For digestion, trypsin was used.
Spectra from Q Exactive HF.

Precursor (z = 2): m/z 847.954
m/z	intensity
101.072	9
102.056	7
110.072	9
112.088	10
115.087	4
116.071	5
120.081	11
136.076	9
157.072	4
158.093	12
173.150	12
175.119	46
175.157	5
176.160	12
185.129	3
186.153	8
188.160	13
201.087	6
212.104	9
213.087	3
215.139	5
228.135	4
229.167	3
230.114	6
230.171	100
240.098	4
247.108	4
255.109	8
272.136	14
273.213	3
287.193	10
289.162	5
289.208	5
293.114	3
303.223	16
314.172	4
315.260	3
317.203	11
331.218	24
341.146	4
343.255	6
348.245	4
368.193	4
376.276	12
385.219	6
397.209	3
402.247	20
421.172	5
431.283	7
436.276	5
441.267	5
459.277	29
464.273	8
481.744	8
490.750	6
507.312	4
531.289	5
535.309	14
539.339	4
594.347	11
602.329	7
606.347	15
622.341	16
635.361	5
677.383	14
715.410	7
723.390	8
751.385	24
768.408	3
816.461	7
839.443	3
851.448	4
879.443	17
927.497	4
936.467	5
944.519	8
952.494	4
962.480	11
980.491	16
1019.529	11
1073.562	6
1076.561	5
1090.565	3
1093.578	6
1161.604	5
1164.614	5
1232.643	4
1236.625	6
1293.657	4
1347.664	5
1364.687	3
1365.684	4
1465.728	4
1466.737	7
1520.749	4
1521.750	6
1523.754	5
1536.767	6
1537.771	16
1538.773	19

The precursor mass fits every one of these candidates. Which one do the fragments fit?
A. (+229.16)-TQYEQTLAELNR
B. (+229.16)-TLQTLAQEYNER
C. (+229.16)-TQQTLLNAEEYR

(+229.16)-TQYEQTLAELNR, candidate A.

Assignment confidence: high
Fragment matches: y1 (175.119) | y2 (289.162) | y3 (402.247) | y4 (531.289) | y5 (602.329) | y6 (715.410) | y7 (816.461) | y8 (944.519) | y9 (1073.562) | y10 (1236.625) | y11 (1364.687) | b1 (331.218) | b2 (459.277) | b3 (622.341) | b4 (751.385) | b5 (879.443) | b6 (980.491) | b7 (1093.578) | b8 (1164.614) | b9 (1293.657) | y1-NH3 (158.093) | y2-NH3 (272.136) | y3-NH3 (385.219) | y8-NH3 (927.497) | y11-NH3 (1347.664) | b2-H2O (441.267) | b6-H2O (962.480) | a1 (303.223) | a2 (431.283) | a3 (594.347) | a4 (723.390) | a5 (851.448) | a6 (952.494) | precursor-NH3(2+) (839.443) | internal LA (185.129) | internal AE (201.087) | internal QT-H2O (212.104) | internal TL (215.139) | internal LN (228.135) | internal QT (230.114) | internal YE (293.114) | internal LAE (314.172) | internal QYE (421.172) | imm(Q) (101.072) | imm(E) (102.056) | imm(R-NH3) (112.088) | imm(Y) (136.076) | intact tag (230.171) | y11 isotope (1365.684)